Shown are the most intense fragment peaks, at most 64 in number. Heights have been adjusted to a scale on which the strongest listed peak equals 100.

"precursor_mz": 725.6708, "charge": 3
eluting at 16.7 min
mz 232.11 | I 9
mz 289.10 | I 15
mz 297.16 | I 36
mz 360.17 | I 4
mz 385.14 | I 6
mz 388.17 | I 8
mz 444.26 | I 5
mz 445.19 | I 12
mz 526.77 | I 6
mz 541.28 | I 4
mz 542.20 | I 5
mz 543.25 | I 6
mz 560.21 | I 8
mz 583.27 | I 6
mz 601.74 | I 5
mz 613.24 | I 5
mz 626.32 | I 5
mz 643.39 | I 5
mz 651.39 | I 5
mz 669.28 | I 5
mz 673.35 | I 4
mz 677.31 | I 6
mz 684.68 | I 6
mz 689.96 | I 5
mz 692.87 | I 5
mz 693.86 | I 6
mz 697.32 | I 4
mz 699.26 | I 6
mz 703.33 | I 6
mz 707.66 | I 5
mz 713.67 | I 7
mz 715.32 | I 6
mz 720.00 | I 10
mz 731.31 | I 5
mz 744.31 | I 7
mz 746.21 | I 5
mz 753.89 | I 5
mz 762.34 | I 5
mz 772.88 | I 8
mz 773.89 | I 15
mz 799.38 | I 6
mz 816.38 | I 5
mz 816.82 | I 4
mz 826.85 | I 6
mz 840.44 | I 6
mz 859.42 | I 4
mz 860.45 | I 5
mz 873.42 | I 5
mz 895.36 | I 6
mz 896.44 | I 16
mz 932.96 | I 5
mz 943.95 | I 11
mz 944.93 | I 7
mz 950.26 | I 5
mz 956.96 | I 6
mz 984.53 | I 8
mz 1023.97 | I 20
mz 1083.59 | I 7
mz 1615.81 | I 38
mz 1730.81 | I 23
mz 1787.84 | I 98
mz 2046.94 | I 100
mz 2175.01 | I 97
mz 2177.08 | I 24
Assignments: 2046.94 = y18, 1787.84 = y16, 2175.01 = precursor, 1615.81 = y14, 1730.81 = y15, 1023.97 = y18 2+, 289.10 = b3, 445.19 = b5, 943.95 = y17 2+, 720.00 = precursor-NH3 3+, 560.21 = b6, 984.53 = y8, 388.17 = b4, 772.88 = y13 2+, 1083.59 = y9, 799.38 = y14-H2O 2+, 542.20 = b6-H2O, 613.24 = b7-H2O, 692.87 = y12 2+, 360.17 = a4
Interpretation: GAC[Carbamidomethyl]VGDAC[Carbamidomethyl]VSDVHANFIINR, 0.90
Modified residues: carbamidomethylation on C3 and carbamidomethylation on C8; Chemical formula: C90H143N29O30S2; Share of listed intensity explained: 61%; Bonds covered: 9 of 19; Protein match: Multifunctional fusion protein (murB, B2UPW2); Position in protein: 705-724; Species: Akkermansia muciniphila

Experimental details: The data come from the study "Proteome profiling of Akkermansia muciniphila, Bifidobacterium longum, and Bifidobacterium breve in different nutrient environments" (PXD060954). Material from Akkermansia muciniphila ATCC BAA-835 was analysed. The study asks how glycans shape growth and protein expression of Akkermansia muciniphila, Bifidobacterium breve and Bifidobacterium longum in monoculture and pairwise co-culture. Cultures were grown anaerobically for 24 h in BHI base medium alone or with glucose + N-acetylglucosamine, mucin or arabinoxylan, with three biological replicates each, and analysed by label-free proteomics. The proteins underwent trypsin digestion. Run on timsTOF Pro.